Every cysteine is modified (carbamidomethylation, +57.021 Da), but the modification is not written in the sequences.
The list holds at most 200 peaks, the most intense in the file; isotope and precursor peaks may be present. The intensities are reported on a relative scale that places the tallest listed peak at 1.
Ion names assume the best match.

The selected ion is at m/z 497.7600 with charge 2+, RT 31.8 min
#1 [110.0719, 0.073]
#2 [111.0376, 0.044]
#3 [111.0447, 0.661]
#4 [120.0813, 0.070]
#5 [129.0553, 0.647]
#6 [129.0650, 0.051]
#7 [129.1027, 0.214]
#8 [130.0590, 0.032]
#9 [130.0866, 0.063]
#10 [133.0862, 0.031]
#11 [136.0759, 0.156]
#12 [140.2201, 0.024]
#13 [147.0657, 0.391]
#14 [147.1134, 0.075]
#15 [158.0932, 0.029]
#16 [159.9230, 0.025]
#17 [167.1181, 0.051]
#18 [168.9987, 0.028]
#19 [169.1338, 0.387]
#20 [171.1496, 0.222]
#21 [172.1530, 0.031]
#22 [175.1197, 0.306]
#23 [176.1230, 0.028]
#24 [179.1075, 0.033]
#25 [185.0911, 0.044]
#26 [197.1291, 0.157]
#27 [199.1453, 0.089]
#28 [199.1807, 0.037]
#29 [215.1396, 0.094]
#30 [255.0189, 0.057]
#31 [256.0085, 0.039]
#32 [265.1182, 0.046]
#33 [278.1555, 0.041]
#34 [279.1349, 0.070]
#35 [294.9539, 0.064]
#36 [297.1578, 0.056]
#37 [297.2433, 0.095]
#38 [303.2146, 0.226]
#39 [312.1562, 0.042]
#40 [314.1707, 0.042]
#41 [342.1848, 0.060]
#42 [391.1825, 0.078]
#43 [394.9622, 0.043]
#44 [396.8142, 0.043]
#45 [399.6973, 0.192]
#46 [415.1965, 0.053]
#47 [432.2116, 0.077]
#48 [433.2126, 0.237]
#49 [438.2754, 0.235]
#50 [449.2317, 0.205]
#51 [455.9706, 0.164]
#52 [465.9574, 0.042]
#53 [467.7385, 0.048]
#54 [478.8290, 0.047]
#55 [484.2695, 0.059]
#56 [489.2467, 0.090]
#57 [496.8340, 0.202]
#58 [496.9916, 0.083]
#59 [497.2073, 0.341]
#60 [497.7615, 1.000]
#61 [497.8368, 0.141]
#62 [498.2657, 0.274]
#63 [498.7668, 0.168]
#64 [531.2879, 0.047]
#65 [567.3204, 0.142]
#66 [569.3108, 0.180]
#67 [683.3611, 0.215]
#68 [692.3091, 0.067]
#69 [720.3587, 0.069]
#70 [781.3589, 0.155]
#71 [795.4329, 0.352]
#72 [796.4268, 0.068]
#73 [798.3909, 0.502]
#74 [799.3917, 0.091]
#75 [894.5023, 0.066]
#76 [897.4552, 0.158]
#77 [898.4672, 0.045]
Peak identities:
175.1197: y1 +R
303.2146: y2 +K
683.3611: y5 +NHE
342.1848: y5^2
798.3909: y6 +D
399.6973: y6^2
897.4552: y7 +V
449.2317: y7^2
197.1291: b2 +PV
312.1562: b3 +D
158.0932: y1-NH3
781.3589: y6-NH3
391.1825: y6-NH3^2
169.1338: a2
489.2467: prec-NH3^2
497.7615: prec^2
110.0719: imm. H
176.1230: y1 iso1
498.2657: prec^2 iso1
498.7668: prec^2 iso2
799.3917: y6 iso1
Assignment: PVDNHEKR (very high)
Modified residues: none; Chemical formula: C41H67N15O14; Intensity explained: 41%; Backbone bonds with an ion: 5 of 7; Organism: Homo sapiens; Precursor neutral mass: 993.505 Da

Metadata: Sampled organism(s): Homo sapiens. The spectra were recorded with HCD fragmentation.